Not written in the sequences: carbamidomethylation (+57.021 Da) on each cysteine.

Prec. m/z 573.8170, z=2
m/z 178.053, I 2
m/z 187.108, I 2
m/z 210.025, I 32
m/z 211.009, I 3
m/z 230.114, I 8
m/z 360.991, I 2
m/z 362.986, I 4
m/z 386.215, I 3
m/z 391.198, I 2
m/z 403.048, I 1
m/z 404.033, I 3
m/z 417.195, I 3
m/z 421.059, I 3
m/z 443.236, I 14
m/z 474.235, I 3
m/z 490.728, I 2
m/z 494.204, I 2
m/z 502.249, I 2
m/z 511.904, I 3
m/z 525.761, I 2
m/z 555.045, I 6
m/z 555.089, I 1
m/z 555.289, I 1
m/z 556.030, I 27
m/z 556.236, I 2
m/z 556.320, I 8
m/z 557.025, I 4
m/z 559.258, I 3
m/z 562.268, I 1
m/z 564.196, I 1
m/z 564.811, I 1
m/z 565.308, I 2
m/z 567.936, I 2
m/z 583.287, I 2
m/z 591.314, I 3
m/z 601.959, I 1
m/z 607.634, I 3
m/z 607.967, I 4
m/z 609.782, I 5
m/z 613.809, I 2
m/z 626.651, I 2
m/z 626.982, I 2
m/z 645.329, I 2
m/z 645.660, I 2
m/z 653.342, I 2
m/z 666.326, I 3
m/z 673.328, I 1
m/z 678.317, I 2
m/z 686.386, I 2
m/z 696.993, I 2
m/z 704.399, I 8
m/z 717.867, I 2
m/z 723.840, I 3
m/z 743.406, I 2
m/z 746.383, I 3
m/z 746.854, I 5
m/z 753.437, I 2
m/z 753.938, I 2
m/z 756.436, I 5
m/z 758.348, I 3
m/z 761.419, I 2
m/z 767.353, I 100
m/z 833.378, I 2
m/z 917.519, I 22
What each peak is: 230.114 -> y2 +PN, 386.215 -> y3 +R, 443.236 -> y4 +G, 556.320 -> y5 +I, 756.436 -> y7 +SI, 391.198 -> b4, 591.314 -> b6 +SI, 704.399 -> b7 +I, 761.419 -> b8 +G, 917.519 -> b9 +R, 686.386 -> b7-H2O, 743.406 -> b8-H2O, 564.811 -> p-H2O 2+, 565.308 -> p-NH3 2+
Candidates, best first:
  SGFVSIIGRPN - near certain
Share of listed intensity explained: 23% | Bonds covered: 5 of 10 | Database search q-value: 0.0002 | Taxon: Staphylococcus aureus | Neutral mass: 1145.619 Da | Termini: one end was not made by the enzyme | Order not fixed by the main ion series: S1-V4, S5-I6, P10-N11

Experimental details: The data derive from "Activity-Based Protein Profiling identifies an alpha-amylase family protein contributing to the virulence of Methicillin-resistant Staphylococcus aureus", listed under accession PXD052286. The sample is from Staphylococcus aureus. Live cells labelled with biotinylated probes (2 µM) or DMSO, lysed in RIPA, streptavidin enrichment, on-bead trypsin digestion, C18 cleanup; nanoLC C18 60 min gradient, Orbitrap Exploris 480 DDA Top20; Proteome Discoverer 2.5. Sample conditions: strain: USA300 JE2; material: cells; medium: tryptic soy agar with 100 mM MgCl2; time: 24 h growth; extract: streptavidin enrichment of probe-labelled proteins. Digestion was done with trypsin. Spectra were acquired by CID fragmentation.